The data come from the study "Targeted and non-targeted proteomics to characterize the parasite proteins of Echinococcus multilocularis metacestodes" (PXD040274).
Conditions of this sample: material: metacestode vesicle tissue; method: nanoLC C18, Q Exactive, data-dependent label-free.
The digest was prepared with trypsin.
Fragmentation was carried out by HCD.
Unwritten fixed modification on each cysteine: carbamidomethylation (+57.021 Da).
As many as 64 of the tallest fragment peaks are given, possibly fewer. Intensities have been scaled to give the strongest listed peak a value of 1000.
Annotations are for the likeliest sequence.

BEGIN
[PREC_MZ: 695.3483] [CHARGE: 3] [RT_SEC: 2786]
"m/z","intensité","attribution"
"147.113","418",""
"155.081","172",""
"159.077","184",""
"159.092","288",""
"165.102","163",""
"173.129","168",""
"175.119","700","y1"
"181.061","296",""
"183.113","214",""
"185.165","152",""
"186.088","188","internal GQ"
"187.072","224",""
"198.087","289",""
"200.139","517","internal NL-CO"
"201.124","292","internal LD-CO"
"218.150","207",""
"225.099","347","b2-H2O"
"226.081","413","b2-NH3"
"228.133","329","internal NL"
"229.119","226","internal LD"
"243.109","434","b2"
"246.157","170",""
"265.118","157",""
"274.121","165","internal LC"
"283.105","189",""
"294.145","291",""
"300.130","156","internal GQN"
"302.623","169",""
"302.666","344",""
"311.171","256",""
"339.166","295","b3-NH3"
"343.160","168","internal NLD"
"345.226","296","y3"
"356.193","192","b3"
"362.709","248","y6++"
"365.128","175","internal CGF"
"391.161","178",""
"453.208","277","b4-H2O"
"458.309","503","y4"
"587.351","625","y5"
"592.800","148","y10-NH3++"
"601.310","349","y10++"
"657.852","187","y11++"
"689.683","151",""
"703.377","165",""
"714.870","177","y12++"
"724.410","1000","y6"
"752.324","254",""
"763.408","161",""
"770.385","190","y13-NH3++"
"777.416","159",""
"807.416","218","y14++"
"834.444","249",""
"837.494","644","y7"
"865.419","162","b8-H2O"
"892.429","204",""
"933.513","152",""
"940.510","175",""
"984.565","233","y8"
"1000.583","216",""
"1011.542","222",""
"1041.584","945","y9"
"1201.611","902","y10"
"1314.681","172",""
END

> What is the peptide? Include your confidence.
1. QNLDGQNLCGFLHELGLR, probability 0.99

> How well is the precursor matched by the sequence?
Referenced to the computed m/z of 695.3496, the error is -1.8 ppm.

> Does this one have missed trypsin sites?
Zero.

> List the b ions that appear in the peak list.
b2 and b3.

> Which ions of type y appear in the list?
y1, y3, y4, y5, y6, y7, y8, y9, y10, y11, y12 and y14.